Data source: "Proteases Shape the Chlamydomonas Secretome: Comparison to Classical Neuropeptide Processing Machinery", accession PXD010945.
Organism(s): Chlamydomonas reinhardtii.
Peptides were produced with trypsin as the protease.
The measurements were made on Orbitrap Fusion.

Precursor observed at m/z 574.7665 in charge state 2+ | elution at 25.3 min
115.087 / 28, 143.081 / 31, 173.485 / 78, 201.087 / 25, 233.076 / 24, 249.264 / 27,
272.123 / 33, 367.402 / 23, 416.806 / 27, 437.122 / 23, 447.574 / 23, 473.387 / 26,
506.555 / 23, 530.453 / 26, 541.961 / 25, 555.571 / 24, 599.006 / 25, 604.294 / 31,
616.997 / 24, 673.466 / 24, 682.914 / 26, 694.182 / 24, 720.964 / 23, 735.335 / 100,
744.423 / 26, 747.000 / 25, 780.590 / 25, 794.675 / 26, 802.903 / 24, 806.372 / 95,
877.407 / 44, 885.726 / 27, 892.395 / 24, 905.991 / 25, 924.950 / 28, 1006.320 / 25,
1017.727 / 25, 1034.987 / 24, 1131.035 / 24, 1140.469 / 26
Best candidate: AAEAAMEEQAK
P(correct): 99%
Theoretical neutral mass: 1147.5179 Da; Matched intensity: 29%; Bond coverage: 5 of 10; Precursor neutral mass: 1147.518 Da; Order taken from the database: E7-K11
Ion assignments:
115.087 / 28 = a2, 143.081 / 31 = b2, 173.485 / 78 = unassigned, 201.087 / 25 = unassigned, 233.076 / 24 = unassigned, 249.264 / 27 = unassigned,
272.123 / 33 = b3, 367.402 / 23 = unassigned, 416.806 / 27 = unassigned, 437.122 / 23 = unassigned, 447.574 / 23 = unassigned, 473.387 / 26 = unassigned,
506.555 / 23 = unassigned, 530.453 / 26 = unassigned, 541.961 / 25 = unassigned, 555.571 / 24 = unassigned, 599.006 / 25 = unassigned, 604.294 / 31 = y5,
616.997 / 24 = unassigned, 673.466 / 24 = unassigned, 682.914 / 26 = unassigned, 694.182 / 24 = unassigned, 720.964 / 23 = unassigned, 735.335 / 100 = y6,
744.423 / 26 = unassigned, 747.000 / 25 = unassigned, 780.590 / 25 = unassigned, 794.675 / 26 = unassigned, 802.903 / 24 = unassigned, 806.372 / 95 = y7,
877.407 / 44 = y8, 885.726 / 27 = unassigned, 892.395 / 24 = unassigned, 905.991 / 25 = unassigned, 924.950 / 28 = unassigned, 1006.320 / 25 = unassigned,
1017.727 / 25 = unassigned, 1034.987 / 24 = unassigned, 1131.035 / 24 = unassigned, 1140.469 / 26 = unassigned